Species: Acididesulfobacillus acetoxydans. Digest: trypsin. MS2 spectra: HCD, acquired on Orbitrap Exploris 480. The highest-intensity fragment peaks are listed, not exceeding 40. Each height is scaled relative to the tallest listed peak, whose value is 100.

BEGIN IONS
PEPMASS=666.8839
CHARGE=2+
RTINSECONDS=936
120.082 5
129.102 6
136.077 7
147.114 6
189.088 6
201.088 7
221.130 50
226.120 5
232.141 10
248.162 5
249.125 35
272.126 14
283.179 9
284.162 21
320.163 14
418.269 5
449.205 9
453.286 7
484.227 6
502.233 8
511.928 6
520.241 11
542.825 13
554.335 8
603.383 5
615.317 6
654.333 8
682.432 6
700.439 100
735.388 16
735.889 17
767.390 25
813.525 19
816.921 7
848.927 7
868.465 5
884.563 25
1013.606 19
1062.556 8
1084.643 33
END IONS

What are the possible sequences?
TFAEALPGKVATK
Probability: 0.99
Close rivals: none

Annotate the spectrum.
147.114 -> y1+, 248.162 -> y2+, 418.269 -> y4+, 603.383 -> y6+, 700.439 -> y7+, 813.525 -> y8+, 884.563 -> y9+, 1013.606 -> y10+, 1084.643 -> y11+, 542.825 -> y11++, 249.125 -> b2+, 320.163 -> b3+, 449.205 -> b4+, 520.241 -> b5+, 129.102 -> y1-H2O+, 682.432 -> y7-H2O+, 502.233 -> b5-H2O+, 615.317 -> b6-H2O+, 221.130 -> a2+, 201.088 -> AE internal, 272.126 -> AEA internal, 283.179 -> PGK internal, 453.286 -> PGKVA internal, 554.335 -> PGKVAT internal, 120.082 -> imm F
Probable co-eluting peptide: STIYPQM(ox)VGHTIAVHDGR, 3+, precursor 666.67. Ions: 189.088 -> b2+, 232.141 -> y2+, 484.227 -> y4+, 654.333 -> y6+, 868.465 -> y8+, 1062.556 -> y10+